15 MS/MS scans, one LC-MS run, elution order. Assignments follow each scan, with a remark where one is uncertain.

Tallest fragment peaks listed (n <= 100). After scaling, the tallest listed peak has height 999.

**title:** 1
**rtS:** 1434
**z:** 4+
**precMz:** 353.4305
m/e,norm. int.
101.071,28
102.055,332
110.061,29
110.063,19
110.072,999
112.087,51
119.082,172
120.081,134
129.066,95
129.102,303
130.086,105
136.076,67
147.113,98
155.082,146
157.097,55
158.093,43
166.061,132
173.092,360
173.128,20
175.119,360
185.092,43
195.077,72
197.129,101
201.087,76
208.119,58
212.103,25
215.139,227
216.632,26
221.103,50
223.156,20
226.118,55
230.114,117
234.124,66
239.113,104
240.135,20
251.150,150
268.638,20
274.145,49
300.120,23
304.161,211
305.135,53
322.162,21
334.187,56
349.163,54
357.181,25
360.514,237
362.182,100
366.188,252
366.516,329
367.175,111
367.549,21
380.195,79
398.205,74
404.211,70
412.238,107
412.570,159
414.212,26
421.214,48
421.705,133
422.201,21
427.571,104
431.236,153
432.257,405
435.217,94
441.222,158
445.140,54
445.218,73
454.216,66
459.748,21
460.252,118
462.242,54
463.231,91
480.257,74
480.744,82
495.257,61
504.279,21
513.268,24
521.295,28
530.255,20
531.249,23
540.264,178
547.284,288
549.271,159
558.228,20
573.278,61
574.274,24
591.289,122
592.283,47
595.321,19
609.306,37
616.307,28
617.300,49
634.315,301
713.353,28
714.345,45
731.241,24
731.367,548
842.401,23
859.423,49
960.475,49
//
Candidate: AEIHTQPSDKER [0.99]
Modifications: none; Cleavages seen: 10 of 11; Observed mass: 1409.693 Da; Order not shown by the fragments: A1-E2
Peaks accounted for:
| m/z | ion |
|---|---|
| 101.071 | immonium Q |
| 102.055 | immonium E |
| 110.072 | immonium H |
| 112.087 | immonium R-NH3 |
| 157.097 | internal PS-CO |
| 158.093 | y1-NH3 |
| 173.092 | a2 |
| 175.119 | y1 |
| 185.092 | internal PS |
| 201.087 | b2 |
| 208.119 | y3-NH3(2+) |
| 212.103 | internal TQ-H2O |
| 216.632 | y3(2+) |
| 221.103 | internal HT-H2O |
| 223.156 | internal IH-CO |
| 226.118 | b4(2+) |
| 230.114 | internal TQ |
| 239.113 | internal HT |
| 251.150 | internal IH |
| 274.145 | y4(2+) |
| 300.120 | internal PSD |
| 304.161 | y2 |
| 349.163 | internal HTQ-H2O |
| 357.181 | y6-H2O(2+) |
| 366.188 | y6(2+) |
| 366.516 | y9(3+) |
| 367.175 | internal HTQ |
| 380.195 | b7-H2O(2+) |
| 404.211 | y10(3+) |
| 421.214 | y7-H2O(2+) |
| 421.705 | y7-NH3(2+) |
| 432.257 | y3 |
| 480.257 | internal IHTQ |
| 480.744 | y8(2+) |
| 530.255 | y4-NH3 |
| 540.264 | y9-H2O(2+) |
| 547.284 | y4 |
| 549.271 | y9(2+) |
| 616.307 | y5-H2O |
| 634.315 | y5 |
| 713.353 | y6-H2O |
| 714.345 | y6-NH3 |
| 731.367 | y6 |
| 842.401 | y7-NH3 |
| 859.423 | y7 |
| 960.475 | y8 |

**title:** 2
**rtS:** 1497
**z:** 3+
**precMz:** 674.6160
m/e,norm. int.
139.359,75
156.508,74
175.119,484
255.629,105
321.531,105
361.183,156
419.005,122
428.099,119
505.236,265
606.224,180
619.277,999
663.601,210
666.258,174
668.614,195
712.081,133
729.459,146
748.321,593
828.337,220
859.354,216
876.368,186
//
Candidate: QTEDKQDADDQENGSGER [0.90]
Modifications: none; Cleavages seen: 5 of 17; Observed mass: 2020.826 Da; Order not shown by the fragments: Q1-Q11, G14-S15, G16-E17
Peaks accounted for:
| m/z | ion |
|---|---|
| 175.119 | y1 |
| 361.183 | y3 |
| 505.236 | y5 |
| 619.277 | y6 |
| 668.614 | p-H2O(3+) |
| 748.321 | y7 |
| 828.337 | b7-NH3 |
| 859.354 | y8-NH3 |

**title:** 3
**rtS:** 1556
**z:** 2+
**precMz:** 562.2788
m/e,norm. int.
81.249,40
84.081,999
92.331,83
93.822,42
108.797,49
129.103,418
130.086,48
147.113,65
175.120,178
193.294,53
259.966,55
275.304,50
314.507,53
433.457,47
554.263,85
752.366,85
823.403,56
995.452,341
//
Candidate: KGDANSYNVR [0.90]
Modifications: none; Cleavages seen: 4 of 9; Observed mass: 1122.543 Da; Order not shown by the fragments: G2-D3, N5-V9
Peaks accounted for:
| m/z | ion |
|---|---|
| 84.081 | immonium K-NH3 |
| 175.120 | y1 |
| 752.366 | y6 |
| 823.403 | y7 |
| 995.452 | y9 |

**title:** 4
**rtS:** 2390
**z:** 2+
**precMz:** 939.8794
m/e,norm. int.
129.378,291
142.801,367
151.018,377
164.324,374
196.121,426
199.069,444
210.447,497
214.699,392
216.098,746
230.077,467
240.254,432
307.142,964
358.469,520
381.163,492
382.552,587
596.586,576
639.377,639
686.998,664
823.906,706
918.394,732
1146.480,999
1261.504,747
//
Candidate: TNEC[Carbamidomethyl]LDNNGGC[Carbamidomethyl]SHIC[Carbamidomethyl]K [0.90]
Modifications: carbamidomethylation on C4, carbamidomethylation on C11 and carbamidomethylation on C15; Cleavages seen: 5 of 15; Observed mass: 1877.744 Da; Order not shown by the fragments: T1-N2, E3-L5, G9-I14, C15-K16
Peaks accounted for:
| m/z | ion |
|---|---|
| 199.069 | b2-NH3 |
| 216.098 | b2 |
| 307.142 | y2 |
| 918.394 | y8 |
| 1146.480 | y10 |
| 1261.504 | y11 |

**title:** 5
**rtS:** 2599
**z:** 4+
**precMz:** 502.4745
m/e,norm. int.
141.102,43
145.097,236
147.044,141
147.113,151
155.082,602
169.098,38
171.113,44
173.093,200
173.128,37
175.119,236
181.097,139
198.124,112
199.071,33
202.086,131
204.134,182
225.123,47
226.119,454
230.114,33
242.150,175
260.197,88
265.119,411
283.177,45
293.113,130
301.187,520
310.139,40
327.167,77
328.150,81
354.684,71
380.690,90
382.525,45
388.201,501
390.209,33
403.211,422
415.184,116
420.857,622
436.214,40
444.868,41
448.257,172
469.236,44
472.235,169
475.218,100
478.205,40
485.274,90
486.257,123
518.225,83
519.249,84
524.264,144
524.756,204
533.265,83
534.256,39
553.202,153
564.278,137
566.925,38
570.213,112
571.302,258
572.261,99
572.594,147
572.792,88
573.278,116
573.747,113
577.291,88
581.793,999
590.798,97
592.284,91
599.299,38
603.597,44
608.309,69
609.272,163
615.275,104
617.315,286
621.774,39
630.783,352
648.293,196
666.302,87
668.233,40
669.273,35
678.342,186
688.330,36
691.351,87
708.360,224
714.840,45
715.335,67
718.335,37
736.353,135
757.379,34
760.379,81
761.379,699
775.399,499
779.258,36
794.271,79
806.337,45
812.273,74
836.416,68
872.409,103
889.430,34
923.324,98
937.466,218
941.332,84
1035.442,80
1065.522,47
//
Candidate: YEDGNHEDGSKPTEFPGK [0.99]
Modifications: none; Cleavages seen: 10 of 17; Observed mass: 2005.869 Da; Order not shown by the fragments: D3-N5, H6-E7, D8-K11, T13-E14
Peaks accounted for:
| m/z | ion |
|---|---|
| 147.113 | y1 |
| 204.134 | y2 |
| 265.119 | a2 |
| 283.177 | y3-H2O |
| 293.113 | b2 |
| 301.187 | y3 |
| 310.139 | internal PTE-H2O |
| 328.150 | internal PTE |
| 388.201 | y7(2+) |
| 448.257 | y4 |
| 475.218 | internal PTEF |
| 572.261 | y16(3+) |
| 572.594 | y16(3+) isotope |
| 573.278 | y11-NH3(2+) |
| 581.793 | y11(2+) |
| 615.275 | y17(3+) |
| 678.342 | y6 |
| 714.840 | y13(2+) |
| 775.399 | y7 |

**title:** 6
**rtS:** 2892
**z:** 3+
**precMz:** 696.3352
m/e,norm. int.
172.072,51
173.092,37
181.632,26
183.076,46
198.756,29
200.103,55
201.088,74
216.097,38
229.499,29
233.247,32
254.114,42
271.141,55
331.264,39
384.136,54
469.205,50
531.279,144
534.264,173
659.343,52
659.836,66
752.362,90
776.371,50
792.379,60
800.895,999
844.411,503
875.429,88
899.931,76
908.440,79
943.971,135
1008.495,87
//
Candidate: EAAQSPGEQQPSSAGRPSFR [0.90]
Modifications: none; Cleavages seen: 7 of 19; Observed mass: 2085.984 Da; Order not shown by the fragments: E1-A2, G7-E8, P11-R20
Peaks accounted for:
| m/z | ion |
|---|---|
| 173.092 | a2 |
| 183.076 | b2-H2O |
| 200.103 | internal AQ |
| 201.088 | b2 |
| 216.097 | internal QS |
| 254.114 | b3-H2O |
| 271.141 | internal AAQ |
| 469.205 | b5-H2O |
| 531.279 | y10(2+) |
| 659.343 | y12(2+) |
| 752.362 | y14(2+) |
| 792.379 | y15-NH3(2+) |
| 800.895 | y15(2+) |
| 844.411 | y16(2+) |
| 899.931 | y17-NH3(2+) |
| 908.440 | y17(2+) |
| 943.971 | y18(2+) |

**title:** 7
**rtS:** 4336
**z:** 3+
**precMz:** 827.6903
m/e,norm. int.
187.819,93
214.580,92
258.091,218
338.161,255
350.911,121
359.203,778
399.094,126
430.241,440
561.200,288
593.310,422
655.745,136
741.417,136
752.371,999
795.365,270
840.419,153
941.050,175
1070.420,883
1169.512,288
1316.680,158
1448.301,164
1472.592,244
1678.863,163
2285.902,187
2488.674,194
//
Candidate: HFAPPTTPC[Carbamidomethyl]STDVC[Carbamidomethyl]DSDYAPSR [0.90]
Modifications: carbamidomethylation on C9 and carbamidomethylation on C14; Cleavages seen: 7 of 21; Observed mass: 2480.049 Da; Order not shown by the fragments: H1-T7, P8-C9, S10-V13, C14-D15, S16-D17, P20-R22
Peaks accounted for:
| m/z | ion |
|---|---|
| 258.091 | internal PC[Carbamidomethyl] |
| 338.161 | b3-H2O |
| 359.203 | y3 |
| 430.241 | y4 |
| 561.200 | internal PC[Carbamidomethyl]STD |
| 593.310 | y5 |
| 752.371 | b7 |
| 795.365 | y7 |
| 1070.420 | y9 |
| 1472.592 | y13 |

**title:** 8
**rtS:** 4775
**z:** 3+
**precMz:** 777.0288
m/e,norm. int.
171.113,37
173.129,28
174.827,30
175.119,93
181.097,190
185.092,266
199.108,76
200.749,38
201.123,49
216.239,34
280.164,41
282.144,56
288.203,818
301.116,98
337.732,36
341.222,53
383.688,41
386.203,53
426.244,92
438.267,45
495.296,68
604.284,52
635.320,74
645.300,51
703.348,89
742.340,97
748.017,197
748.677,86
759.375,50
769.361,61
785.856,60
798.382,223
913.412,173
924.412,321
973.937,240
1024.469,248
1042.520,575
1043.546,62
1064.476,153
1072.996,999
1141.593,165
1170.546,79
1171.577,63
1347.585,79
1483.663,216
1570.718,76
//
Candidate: SPPTVYNSPTDKEDYMTDLR [0.99]
Modifications: none; Cleavages seen: 13 of 19; Observed mass: 2328.065 Da; Order not shown by the fragments: Y6-N7, P9-D11, K12-E13, M16-D18
Peaks accounted for:
| m/z | ion |
|---|---|
| 171.113 | internal PT-CO |
| 173.129 | internal TV-CO |
| 175.119 | y1 |
| 181.097 | internal PT-H2O |
| 185.092 | b2 |
| 199.108 | internal PT |
| 201.123 | internal TV |
| 282.144 | b3 |
| 288.203 | y2 |
| 386.203 | y3-NH3 |
| 635.320 | y5 |
| 742.340 | y12(2+) |
| 748.017 | y19(3+) |
| 759.375 | b7 |
| 785.856 | y13(2+) |
| 798.382 | y6 |
| 913.412 | y7 |
| 924.412 | y15(2+) |
| 973.937 | y16(2+) |
| 1024.469 | y17(2+) |
| 1064.476 | y18-NH3(2+) |
| 1072.996 | y18(2+) |
| 1170.546 | y9 |
| 1483.663 | y12 |
| 1570.718 | y13 |

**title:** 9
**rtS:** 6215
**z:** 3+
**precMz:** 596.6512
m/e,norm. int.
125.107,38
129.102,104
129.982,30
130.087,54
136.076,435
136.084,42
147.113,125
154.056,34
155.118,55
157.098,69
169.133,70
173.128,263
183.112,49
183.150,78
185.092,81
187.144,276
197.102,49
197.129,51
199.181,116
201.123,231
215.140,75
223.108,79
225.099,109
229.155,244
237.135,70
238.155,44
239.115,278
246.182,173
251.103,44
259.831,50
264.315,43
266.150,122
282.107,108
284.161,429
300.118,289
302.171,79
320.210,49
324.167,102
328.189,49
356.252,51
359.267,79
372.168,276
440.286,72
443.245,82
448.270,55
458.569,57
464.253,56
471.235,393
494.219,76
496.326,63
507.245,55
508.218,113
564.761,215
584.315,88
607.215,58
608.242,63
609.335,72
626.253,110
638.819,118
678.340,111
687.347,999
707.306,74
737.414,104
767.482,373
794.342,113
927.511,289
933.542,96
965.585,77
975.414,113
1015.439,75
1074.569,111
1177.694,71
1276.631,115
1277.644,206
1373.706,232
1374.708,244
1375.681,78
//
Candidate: LSTLPSDFC[Carbamidomethyl]GLTHLVK [0.99]
Modifications: carbamidomethylation on C9; Cleavages seen: 11 of 15; Observed mass: 1786.932 Da; Order not shown by the fragments: L1-S2, S6-D7, G10-T12
Peaks accounted for:
| m/z | ion |
|---|---|
| 129.102 | y1-H2O |
| 130.087 | y1-NH3 |
| 147.113 | y1 |
| 157.098 | internal PS-CO |
| 173.128 | a2 |
| 183.112 | b2-H2O |
| 185.092 | internal PS |
| 187.144 | internal TL-CO |
| 197.129 | internal TL-H2O |
| 201.123 | b2 |
| 215.140 | internal TL |
| 229.155 | y2-NH3 |
| 239.115 | internal TH |
| 246.182 | y2 |
| 282.107 | internal PSD-H2O |
| 284.161 | b3-H2O |
| 300.118 | internal PSD |
| 302.171 | b3 |
| 359.267 | y3 |
| 464.253 | y8(2+) |
| 496.326 | y4 |
| 607.215 | internal PSDFC[Carbamidomethyl] |
| 638.819 | y11(2+) |
| 678.340 | y12-H2O(2+) |
| 687.347 | y12(2+) |
| 767.482 | y7 |
| 927.511 | y8 |
| 1074.569 | y9 |
| 1276.631 | y11 |
| 1373.706 | y12 |
| 1374.708 | y12 isotope |

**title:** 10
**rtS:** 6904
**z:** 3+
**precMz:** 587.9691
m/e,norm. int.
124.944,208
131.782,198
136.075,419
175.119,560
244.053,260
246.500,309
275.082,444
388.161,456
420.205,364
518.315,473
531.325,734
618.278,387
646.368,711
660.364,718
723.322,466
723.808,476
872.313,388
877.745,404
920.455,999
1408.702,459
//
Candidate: NC[Carbamidomethyl]LIELVNC[Carbamidomethyl]QMVLR [0.90]
Modifications: carbamidomethylation on C2 and carbamidomethylation on C9; Cleavages seen: 6 of 13; Observed mass: 1760.885 Da; Order not shown by the fragments: N1-C2, I4-V7, N8-C9, M11-L13
Peaks accounted for:
| m/z | ion |
|---|---|
| 175.119 | y1 |
| 275.082 | b2 |
| 388.161 | b3 |
| 518.315 | y4 |
| 646.368 | y5 |
| 920.455 | y7 |

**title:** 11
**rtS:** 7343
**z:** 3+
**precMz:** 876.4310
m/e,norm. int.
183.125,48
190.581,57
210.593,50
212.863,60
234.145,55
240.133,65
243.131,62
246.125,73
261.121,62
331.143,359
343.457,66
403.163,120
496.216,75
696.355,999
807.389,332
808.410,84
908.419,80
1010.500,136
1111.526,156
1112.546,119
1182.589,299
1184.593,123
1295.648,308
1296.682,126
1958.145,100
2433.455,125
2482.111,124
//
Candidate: AVC[Carbamidomethyl]LEFSPNNTVLATWQPYTTSK [0.90]
Modifications: carbamidomethylation on C3; Cleavages seen: 7 of 22; Observed mass: 2626.271 Da; Order not shown by the fragments: A1-C3, L4-V12, W16-Q17, P18-T21, S22-K23
Peaks accounted for:
| m/z | ion |
|---|---|
| 234.145 | y2 |
| 243.131 | internal LE |
| 261.121 | internal PY |
| 331.143 | b3 |
| 403.163 | internal C[Carbamidomethyl]LE |
| 696.355 | y6 |
| 807.389 | y7-NH3 |
| 1010.500 | y8 |
| 1111.526 | y9 |
| 1182.589 | y10 |
| 1295.648 | y11 |

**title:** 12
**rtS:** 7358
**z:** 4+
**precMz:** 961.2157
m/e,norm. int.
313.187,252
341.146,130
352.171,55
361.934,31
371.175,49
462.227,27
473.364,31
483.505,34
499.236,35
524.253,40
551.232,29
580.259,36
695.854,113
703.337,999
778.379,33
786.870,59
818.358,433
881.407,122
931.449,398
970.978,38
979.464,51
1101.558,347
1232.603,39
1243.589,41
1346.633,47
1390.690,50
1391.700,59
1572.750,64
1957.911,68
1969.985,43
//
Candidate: NVVPIC[Carbamidomethyl]QPSAGVHIVMPGYYSPENMGLLDPATSDGR [0.60]; else none of these [0.40]
Observed mass: 3840.834 Da
Peaks accounted for:
| m/z | ion |
|---|---|
| 313.187 | b3 |
| 341.146 | internal PEN |
| 352.171 | y7(2+) |
| 371.175 | internal PIC[Carbamidomethyl] |
| 499.236 | internal PIC[Carbamidomethyl]Q |
| 703.337 | y7 |
| 786.870 | y15(2+) |
| 818.358 | y8 |
| 931.449 | y9 |
| 1101.558 | y11 |
| 1232.603 | y12 |
| 1346.633 | y13 |
| 1572.750 | y15 |

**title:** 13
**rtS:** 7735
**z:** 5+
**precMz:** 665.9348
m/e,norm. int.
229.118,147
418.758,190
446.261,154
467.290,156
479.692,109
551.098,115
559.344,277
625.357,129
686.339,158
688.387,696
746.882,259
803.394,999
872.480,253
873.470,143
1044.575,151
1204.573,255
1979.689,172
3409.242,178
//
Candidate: RRPVVVEPISDEDWHLFC[Carbamidomethyl]GDMVEILEGK [0.90]
Modifications: carbamidomethylation on C18; Cleavages seen: 7 of 27; Observed mass: 3324.638 Da; Order not shown by the fragments: R1-E7, I9-D13, W14-D20, M21-V22, L25-K28
Peaks accounted for:
| m/z | ion |
|---|---|
| 229.118 | internal VE |
| 418.758 | b7(2+) |
| 446.261 | y4 |
| 467.290 | b8(2+) |
| 559.344 | y5 |
| 688.387 | y6 |
| 746.882 | b13(2+) |
| 803.394 | b20(3+) |
| 1204.573 | b20(2+) |

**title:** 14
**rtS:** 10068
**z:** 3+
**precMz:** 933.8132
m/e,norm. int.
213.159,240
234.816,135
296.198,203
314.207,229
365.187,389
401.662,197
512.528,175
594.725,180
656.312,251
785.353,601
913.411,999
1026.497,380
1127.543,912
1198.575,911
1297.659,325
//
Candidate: LVTFPDLQSLSDSVVATIQEYQSMK [0.90]
Modifications: none; Cleavages seen: 10 of 24; Observed mass: 2798.418 Da; Order not shown by the fragments: L1-V2, F4-V14, Y21-Q22, S23-K25
Peaks accounted for:
| m/z | ion |
|---|---|
| 213.159 | b2 |
| 296.198 | b3-H2O |
| 314.207 | b3 |
| 365.187 | y3 |
| 656.312 | y5 |
| 785.353 | y6 |
| 913.411 | y7 |
| 1026.497 | y8 |
| 1127.543 | y9 |
| 1198.575 | y10 |
| 1297.659 | y11 |

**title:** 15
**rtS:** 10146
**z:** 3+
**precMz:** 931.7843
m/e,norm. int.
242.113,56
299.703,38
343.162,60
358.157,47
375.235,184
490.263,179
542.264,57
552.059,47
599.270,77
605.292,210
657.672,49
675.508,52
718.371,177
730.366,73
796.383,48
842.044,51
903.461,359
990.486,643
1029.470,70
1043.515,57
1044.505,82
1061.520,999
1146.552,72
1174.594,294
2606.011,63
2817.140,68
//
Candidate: ASTLDEIADMVLDNMIASGQLDDSIR [0.90]
Modifications: none; Cleavages seen: 10 of 25; Observed mass: 2792.331 Da; Order not shown by the fragments: A1-I7, A8-V11, L12-M15, G19-Q20, S24-R26
Peaks accounted for:
| m/z | ion |
|---|---|
| 242.113 | b3-H2O |
| 343.162 | internal LDN |
| 375.235 | y3 |
| 490.263 | y4 |
| 599.270 | b6-H2O |
| 605.292 | y5 |
| 718.371 | y6 |
| 730.366 | b7 |
| 903.461 | y8 |
| 990.486 | y9 |
| 1029.470 | b10-H2O |
| 1043.515 | y10-H2O |
| 1044.505 | y10-NH3 |
| 1061.520 | y10 |
| 1146.552 | b11 |
| 1174.594 | y11 |

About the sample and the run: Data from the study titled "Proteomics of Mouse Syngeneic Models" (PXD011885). The sample was obtained from Mus musculus. Sample conditions: strain: LLCsr; tumor type: lung cancer; extract: membrane-enriched fraction. Protein digestion was performed with trypsin. Fragmentation: HCD; instrument: Q Exactive.